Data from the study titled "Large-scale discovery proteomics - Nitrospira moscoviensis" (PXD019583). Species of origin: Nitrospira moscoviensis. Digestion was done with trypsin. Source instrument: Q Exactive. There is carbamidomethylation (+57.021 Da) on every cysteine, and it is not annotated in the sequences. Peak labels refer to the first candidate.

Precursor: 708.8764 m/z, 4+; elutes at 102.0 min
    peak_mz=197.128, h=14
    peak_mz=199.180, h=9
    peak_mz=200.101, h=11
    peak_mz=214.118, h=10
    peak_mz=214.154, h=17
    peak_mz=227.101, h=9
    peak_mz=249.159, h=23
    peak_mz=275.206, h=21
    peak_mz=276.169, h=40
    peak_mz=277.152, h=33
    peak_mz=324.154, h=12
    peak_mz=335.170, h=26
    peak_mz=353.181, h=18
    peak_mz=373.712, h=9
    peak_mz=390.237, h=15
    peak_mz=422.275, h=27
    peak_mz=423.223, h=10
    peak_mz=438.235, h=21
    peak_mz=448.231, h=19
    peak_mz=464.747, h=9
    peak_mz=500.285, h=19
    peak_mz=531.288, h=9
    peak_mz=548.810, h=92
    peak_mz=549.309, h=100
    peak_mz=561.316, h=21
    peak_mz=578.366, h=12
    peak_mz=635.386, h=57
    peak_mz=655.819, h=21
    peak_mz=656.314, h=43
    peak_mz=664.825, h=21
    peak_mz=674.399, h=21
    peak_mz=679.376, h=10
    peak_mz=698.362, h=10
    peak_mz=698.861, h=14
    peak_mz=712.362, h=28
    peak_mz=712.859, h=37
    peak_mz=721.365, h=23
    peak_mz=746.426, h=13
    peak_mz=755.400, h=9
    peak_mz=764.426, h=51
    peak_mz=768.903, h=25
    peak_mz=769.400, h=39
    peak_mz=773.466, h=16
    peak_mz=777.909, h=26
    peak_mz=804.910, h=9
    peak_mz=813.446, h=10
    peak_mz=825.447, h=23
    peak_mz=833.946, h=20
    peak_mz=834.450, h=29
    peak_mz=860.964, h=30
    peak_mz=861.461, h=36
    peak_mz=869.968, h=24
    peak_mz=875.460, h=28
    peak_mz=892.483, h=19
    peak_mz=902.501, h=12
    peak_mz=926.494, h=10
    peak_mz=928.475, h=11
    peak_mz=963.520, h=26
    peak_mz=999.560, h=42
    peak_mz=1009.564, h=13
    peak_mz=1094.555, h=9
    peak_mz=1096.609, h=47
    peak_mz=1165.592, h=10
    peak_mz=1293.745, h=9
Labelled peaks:
  275.21 y2
  422.28 y3
  578.37 y5
  635.39 y6
  764.43 y7
  892.48 y8
  963.52 y9
  1094.56 y10
  1165.59 y11
  664.83 b11^2
  721.37 b12^2
  777.91 b13^2
  834.45 b14^2
  869.97 b15^2
  373.71 y7-H2O^2
  875.46 y8-NH3
  438.24 y8-NH3^2
  655.82 b11-H2O^2
  656.31 b11-NH3^2
  712.36 b12-H2O^2
  712.86 b12-NH3^2
  768.90 b13-H2O^2
  769.40 b13-NH3^2
  825.45 b14-H2O^2
  860.96 b15-H2O^2
  861.46 b15-NH3^2
  214.15 a2
  200.10 int(AQ)
  214.12 int(GGV)
  249.16 int(YL-CO)
  276.17 int(FK)
  277.15 int(YL)
Candidate peptides: {"QLKDDYLSVEHILLAMAQEGGVFKK": "99%"}
PTMs: none
Calculated monoisotopic mass: 2831.4892 Da
Share of listed intensity explained: 56%
Bond coverage: 12 of 24
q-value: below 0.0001
Source protein: Chaperone protein ClpB (clpB, A0A0K2GCG7)
Protein positions: 103-127
Organism: Nitrospira moscoviensis
Measured neutral mass: 2831.476 Da
Order not fixed by the main ion series: Q1-H11, G21-V22